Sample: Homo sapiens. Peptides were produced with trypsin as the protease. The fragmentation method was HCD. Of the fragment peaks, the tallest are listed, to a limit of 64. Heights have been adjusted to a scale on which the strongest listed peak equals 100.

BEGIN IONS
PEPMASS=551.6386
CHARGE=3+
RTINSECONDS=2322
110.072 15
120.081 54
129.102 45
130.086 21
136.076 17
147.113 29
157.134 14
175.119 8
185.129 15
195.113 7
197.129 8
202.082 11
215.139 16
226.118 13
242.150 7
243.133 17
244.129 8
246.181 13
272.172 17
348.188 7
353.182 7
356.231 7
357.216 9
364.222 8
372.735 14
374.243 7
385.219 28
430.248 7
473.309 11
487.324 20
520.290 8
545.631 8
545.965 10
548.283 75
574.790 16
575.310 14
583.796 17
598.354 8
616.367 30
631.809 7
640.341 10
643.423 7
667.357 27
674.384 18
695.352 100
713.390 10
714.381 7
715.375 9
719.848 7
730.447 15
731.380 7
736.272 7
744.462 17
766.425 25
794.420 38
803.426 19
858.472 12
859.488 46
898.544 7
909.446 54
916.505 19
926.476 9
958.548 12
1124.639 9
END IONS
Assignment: RVEYFVDKQ(deam)LQVK
Reliability: 0.99
PTMs: deamidation on Q9 | Calculated mass: 1651.8934 Da | Precursor mass error: +0.4 ppm | Source protein: RCC1 domain-containing protein 1 (RCCD1, A6NED2) | Protein positions: 345-357 | Taxon: Homo sapiens | Measured neutral mass: 1651.894 Da
What each peak is: {"b2-NH3^2": 120.081, "y1-H2O": 129.102, "y1-NH3": 130.086, "immonium Y": 136.076, "y1": 147.113, "int Q(deam)L-CO": 215.139, "int LQ": 242.150, "int Q(deam)L": 243.133, "int DK": 244.129, "y2": 246.181, "y3-H2O": 356.231, "y3-NH3": 357.216, "y6-NH3^2": 364.222, "y6^2": 372.735, "y3": 374.243, "b3": 385.219, "y7^2": 430.248, "y4": 487.324, "a4": 520.290, "precursor-H2O^3": 545.631, "precursor-NH3^3": 545.965, "b4": 548.283, "b9-H2O^2": 574.790, "b9^2": 583.796, "y5": 616.367, "b10^2": 640.341, "a5": 667.357, "b5": 695.352, "y6": 744.462, "a6": 766.425, "b6": 794.420, "y7": 859.488, "b7": 909.446, "y8": 958.548}